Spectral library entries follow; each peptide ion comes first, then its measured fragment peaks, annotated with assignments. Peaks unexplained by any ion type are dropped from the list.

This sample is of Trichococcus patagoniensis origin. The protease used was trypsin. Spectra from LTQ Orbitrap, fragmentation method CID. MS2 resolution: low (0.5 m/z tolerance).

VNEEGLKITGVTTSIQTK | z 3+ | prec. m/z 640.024
621.3(798) <b12++>
677.2(613) <y6>
695.5(345) <y13++>
724.0(999) <y14++>
770.3(429) <b7>
852.9(816) <y16++>
1035.4(341) <y10>
Reliability: firm

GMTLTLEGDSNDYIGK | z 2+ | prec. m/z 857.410
599.0(377) <b6-H2O>
692.4(106) <y6-NH3>
728.4(355) <b7-H2O>
746.4(220) <b7>
785.2(100) <b8-H2O>
796.0(299) <y7>
893.3(100) <y8-H2O>
911.3(315) <y8>
968.4(999) <y9>
1097.3(376) <y10>
1210.5(145) <y11>
1311.6(203) <y12>
1492.6(162) <b14-H2O>
1510.4(864) <b14>
1567.7(187) <b15>
Reliability: firm

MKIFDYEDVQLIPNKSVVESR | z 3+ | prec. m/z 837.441
262.2(75) <y2>
373.3(210) <b3>
508.7(210) <y9++>
520.3(92) <b4>
564.9(79) <y10++>
734.9(210) <y13++>
781.3(56) <b6-NH3>
793.8(294) <y20+++>
918.5(68) <y8>
927.2(91) <b7>
938.3(474) <y16++>
996.1(426) <y17++>
1015.4(745) <y9>
1016.4(351) <y9 13C>
1069.4(999) <y18++>
1141.5(60) <b9>
1241.6(61) <y11>
1269.4(88) <b10>
1382.6(224) <b11>
1495.6(196) <b12>
1496.6(136) <b12 13C>
Reliability: firm

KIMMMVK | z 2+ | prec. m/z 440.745
129.1(170) <y1-H2O>
147.1(64) <y1>
225.1(44) <b2-NH3>
508.2(67) <y4>
635.1(68) <b5>
639.2(720) <y5>
640.3(21) <y5 13C>
717.2(42) <b6-NH3>
734.2(285) <b6>
752.1(999) <y6>
753.3(58) <y6 13C>
Reliability: firm

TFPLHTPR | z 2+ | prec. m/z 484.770
221.0(128) <a2>
255.6(54) <y4++>
351.7(134) <y6-H2O++>
360.8(999) <y6++>
373.3(62) <y3>
434.5(35) <y7++>
475.7(164) <p-H2O++>
510.3(76) <y4>
596.3(24) <b5>
623.4(25) <y5>
720.4(359) <y6>
721.6(22) <y6 13C>
Reliability: firm